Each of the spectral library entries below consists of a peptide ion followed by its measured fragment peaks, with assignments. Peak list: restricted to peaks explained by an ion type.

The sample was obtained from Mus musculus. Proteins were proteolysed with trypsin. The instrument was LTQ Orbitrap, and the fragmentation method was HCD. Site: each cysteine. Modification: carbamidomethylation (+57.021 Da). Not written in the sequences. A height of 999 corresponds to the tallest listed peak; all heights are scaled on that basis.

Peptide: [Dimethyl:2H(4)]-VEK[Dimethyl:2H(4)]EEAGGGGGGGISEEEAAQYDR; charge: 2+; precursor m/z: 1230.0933
158.091	112	y1-NH3
175.119	999	y1
200.103	56	AQ internal
259.092	55	EE internal
261.174	100	b2
271.138	63	AAQ internal
273.117	90	y2-NH3
290.145	94	y2
290.201	110	EK[Dimethyl:2H(4)] internal
393.330	113	a3
419.245	130	EK[Dimethyl:2H(4)]E internal
421.327	264	b3
436.182	104	y3-NH3
453.206	112	y3
490.280	70	K[Dimethyl:2H(4)]EEA internal
522.373	321	a4
550.369	460	b4
564.238	73	y4-NH3
575.301	66	b13++
581.270	197	y4
651.417	378	a5
652.306	211	y5
679.411	766	b5
722.454	95	a6
723.340	529	y6
750.444	318	b6
807.469	171	b7
852.386	325	y7
864.493	172	b8
921.519	143	b9
978.531	97	b10
981.428	311	y8
1035.557	85	b11
1100.013	228	y22++
1110.476	96	y9
1149.598	229	b13
1197.500	241	y10
1221.085	72	precursor-H2O++
1234.685	85	a14
1262.687	142	b14
1367.613	105	y12
1424.633	123	y13
1481.640	135	y14
1538.662	102	y15
1595.695	140	y16
1652.713	171	y17
1709.726	315	y18
1780.776	331	y19
1892.798	54	y20-NH3
1909.824	127	y20
Confidence: very likely

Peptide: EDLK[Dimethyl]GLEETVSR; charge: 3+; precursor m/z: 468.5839
158.092	91	y1-NH3
175.119	351	y1
227.065	39	b2-H2O
245.124	204	y2-NH3
248.641	102	b4-H2O++
262.151	502	y2
327.239	80	LK[Dimethyl]G internal
343.208	41	y3-H2O
344.192	42	y3-NH3
361.220	393	y3
440.322	83	LK[Dimethyl]GL internal
444.256	46	y4-H2O
456.282	39	K[Dimethyl]GLE internal
462.267	627	y4
496.277	281	b4-H2O
514.289	44	b4
523.794	58	y9++
553.299	999	b5-H2O
571.314	156	b5
573.300	205	y5-H2O
580.336	139	y10++
591.310	467	y5
637.853	59	y11++
666.383	380	b6-H2O
702.343	184	y6-H2O
720.352	175	y6
795.426	243	b7-H2O
813.437	121	b7
890.463	70	y8
924.470	71	b8-H2O
942.469	50	b8
Confidence: very likely

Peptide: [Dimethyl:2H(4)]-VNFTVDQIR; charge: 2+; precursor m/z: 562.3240
158.091	16	y1-NH3
175.119	55	y1
244.091	15	DQ internal
246.174	16	b2
262.120	34	NF internal
271.177	15	y2-NH3
288.203	15	y2
345.155	33	NFT-H2O internal
363.165	20	NFT internal
399.237	15	y3-NH3
416.262	157	y3
514.262	21	y4-NH3
531.288	15	y4
630.357	18	y5
731.406	32	y6
878.472	74	y7
974.502	18	y8-H2O
975.486	127	y8-NH3
992.516	999	y8
Confidence: very likely